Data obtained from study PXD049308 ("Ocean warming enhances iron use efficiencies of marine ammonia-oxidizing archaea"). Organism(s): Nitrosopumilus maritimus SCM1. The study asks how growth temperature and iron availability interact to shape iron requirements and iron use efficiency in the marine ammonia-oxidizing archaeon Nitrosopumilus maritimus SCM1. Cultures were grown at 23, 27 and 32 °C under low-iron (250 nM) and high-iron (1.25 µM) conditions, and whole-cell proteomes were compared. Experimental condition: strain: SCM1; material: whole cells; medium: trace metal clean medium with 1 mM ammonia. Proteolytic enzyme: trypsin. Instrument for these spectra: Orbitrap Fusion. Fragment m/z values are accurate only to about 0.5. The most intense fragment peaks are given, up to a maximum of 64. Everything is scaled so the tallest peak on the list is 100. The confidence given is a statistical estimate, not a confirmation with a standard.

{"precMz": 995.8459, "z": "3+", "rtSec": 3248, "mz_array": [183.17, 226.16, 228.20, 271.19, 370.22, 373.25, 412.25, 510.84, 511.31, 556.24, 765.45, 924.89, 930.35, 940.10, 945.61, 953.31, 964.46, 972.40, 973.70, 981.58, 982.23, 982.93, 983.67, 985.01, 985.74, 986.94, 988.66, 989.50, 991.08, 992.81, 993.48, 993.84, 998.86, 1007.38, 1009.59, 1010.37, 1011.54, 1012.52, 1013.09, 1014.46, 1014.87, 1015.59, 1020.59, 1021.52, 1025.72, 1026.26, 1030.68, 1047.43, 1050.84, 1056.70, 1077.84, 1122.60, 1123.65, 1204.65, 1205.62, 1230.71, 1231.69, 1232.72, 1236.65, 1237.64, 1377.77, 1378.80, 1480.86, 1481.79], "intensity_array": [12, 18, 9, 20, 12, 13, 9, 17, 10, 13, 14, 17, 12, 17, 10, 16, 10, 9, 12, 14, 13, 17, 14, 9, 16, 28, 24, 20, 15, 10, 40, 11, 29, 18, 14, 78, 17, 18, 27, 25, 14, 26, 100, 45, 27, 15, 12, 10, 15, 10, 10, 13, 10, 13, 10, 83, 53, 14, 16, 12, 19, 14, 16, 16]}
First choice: AAQVADPENLINPQFFPIPASPYTAWK
P(correct): 90%
Not ruled out: n/a
PTMs: none | Matched intensity: 38% | Protein: ATP-dependent dethiobiotin synthetase BioD (bioD, A9A5K8) | Protein positions: 60-86 | Protein's organism: Nitrosopumilus maritimus
Assignments: 1020.59 is y9 | 1230.71 is y11 | 1231.69 is y11 13C | 1021.52 is y9 13C | 271.19 is b3 | 1377.77 is y12 | 510.84 is y9²⁺ | 1236.65 is b12 | 765.45 is y6 | 981.58 is a10 | 1378.80 is y12 13C | 983.67 is b18²⁺ | 1009.59 is b10 | 1122.60 is b11 | 556.24 is b6 | 370.22 is b4 | 1237.64 is b12 13C | 1123.65 is b11 13C